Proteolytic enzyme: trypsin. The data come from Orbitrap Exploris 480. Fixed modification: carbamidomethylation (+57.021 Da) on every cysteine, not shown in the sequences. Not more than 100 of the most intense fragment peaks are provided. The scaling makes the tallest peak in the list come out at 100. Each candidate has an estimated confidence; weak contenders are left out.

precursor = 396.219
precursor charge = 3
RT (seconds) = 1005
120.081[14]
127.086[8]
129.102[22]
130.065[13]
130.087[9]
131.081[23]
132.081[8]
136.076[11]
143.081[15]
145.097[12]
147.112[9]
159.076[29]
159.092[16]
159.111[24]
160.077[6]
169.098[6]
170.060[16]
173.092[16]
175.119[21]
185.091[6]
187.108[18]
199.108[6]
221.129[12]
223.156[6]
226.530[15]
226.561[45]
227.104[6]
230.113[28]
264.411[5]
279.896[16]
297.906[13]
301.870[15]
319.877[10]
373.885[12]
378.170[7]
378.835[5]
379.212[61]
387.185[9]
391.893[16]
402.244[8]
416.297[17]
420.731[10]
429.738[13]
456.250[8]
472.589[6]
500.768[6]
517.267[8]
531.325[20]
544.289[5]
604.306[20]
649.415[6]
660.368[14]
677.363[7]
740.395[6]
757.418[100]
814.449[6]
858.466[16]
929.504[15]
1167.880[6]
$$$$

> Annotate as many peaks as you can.
175.119 (y1); 416.297 (y3); 531.325 (y4); 660.368 (y5); 757.418 (y6); 379.212 (y6^2); 858.466 (y7); 429.738 (y7^2); 929.504 (y8); 500.768 (y9^2); 544.289 (y10^2); 187.108 (b2); 740.395 (y6-NH3); 420.731 (y7-H2O^2); 456.250 (y8-H2O^2); 169.098 (b2-H2O); 159.111 (a2); 131.081 (internal SA-CO); 143.081 (internal AA); 145.097 (internal AT-CO); 159.076 (internal SA); 173.092 (internal AT); 199.108 (internal TP); 227.104 (internal PE); 230.113 (internal SAA)

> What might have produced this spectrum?
  VSAATPEDKIR	99%

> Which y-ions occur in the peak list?
y1, y3, y4, y5, y6, y7, y8, y9 and y10.